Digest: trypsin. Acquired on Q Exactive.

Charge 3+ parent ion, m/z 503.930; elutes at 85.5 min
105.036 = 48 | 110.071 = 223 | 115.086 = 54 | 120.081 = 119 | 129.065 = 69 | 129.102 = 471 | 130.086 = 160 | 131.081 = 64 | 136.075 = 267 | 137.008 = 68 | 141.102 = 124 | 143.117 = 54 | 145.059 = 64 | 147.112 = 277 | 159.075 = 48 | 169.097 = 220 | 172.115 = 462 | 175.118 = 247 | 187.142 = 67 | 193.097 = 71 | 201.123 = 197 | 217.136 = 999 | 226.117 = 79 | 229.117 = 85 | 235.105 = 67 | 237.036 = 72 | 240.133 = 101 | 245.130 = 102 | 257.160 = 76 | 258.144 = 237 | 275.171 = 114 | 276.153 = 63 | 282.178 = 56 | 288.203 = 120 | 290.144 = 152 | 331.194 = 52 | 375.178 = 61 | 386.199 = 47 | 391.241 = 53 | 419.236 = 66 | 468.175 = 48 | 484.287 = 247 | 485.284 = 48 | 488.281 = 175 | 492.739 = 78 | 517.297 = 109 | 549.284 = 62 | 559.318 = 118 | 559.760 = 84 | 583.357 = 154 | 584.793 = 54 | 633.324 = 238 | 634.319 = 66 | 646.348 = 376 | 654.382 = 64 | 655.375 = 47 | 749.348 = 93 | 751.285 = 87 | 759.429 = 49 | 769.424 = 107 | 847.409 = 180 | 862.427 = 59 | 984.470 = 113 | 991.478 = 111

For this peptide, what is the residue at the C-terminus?
Lysine [K].

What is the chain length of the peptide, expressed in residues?
13 amino acid residues.

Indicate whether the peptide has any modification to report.
Negative.

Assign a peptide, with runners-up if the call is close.
MIPALHNTDLEQK (0.99)

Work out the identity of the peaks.
217.14 a2; 129.10 y1-H2O; 147.11 y1; 633.32 y11++; 258.14 y2-NH3; 110.07 imm. H; 847.41 y7; 130.09 y1-NH3; 275.17 y2; 984.47 y8; 517.30 y4; 245.13 b2; 492.74 y8++; 257.16 y2-H2O; 419.24 int. PALH; 549.28 y9++; 282.18 int. IPA; 584.79 y10++; 386.20 y3-H2O

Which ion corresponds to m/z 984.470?
Ion: y8. m/z: 984.470. Corresponds to the last 8 residues (HNTDLEQK), charge 1+.

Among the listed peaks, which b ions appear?
b2.